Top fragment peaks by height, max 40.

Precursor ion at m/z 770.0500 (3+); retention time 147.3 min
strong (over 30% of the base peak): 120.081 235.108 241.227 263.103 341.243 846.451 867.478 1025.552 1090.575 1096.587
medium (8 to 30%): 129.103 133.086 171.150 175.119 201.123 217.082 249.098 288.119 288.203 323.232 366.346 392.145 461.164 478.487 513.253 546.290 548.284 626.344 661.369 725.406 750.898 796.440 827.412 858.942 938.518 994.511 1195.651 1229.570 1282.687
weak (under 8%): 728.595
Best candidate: N[+0.9840]FESLSEAFSVASAAAVLSHNR (prob. 0.99)
PTMs: deamidation on N1 | Molecular formula: C100H154N28O35 | Monoisotopic mass: 2307.1131 Da | Precursor mass error: +6.5 ppm | Cleavages seen: 15 of 21 | Protein: Dolichyl-diphosphooligosaccharide--protein glycosyltransferase subunit 2 (RPN2, P04844) | Organism: Homo sapiens | Observed mass: 2307.128 Da
Assignments:
175.119,y1
513.253,y4
626.344,y5
725.406,y6
796.440,y7
867.478,y8
938.518,y9
1025.552,y10
1096.587,y11
1195.651,y12
1282.687,y13
750.898,y15²⁺
858.942,y17²⁺
263.103,b2
392.145,b3
461.164,b4-H2O
235.108,a2
201.123,int. SL
217.082,int. ES
288.119,int. SEA
120.081,imm F

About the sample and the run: The sample material stems from Homo sapiens. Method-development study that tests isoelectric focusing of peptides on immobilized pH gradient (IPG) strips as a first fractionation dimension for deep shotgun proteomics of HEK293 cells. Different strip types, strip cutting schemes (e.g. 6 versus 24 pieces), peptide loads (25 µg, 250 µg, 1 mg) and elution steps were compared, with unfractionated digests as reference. Sample conditions: run type: fraction series; strain: HEK293; material: cells; dose: 25 µg peptide; fraction: 03. Enzyme used for proteolysis: trypsin. Frag. method: HCD.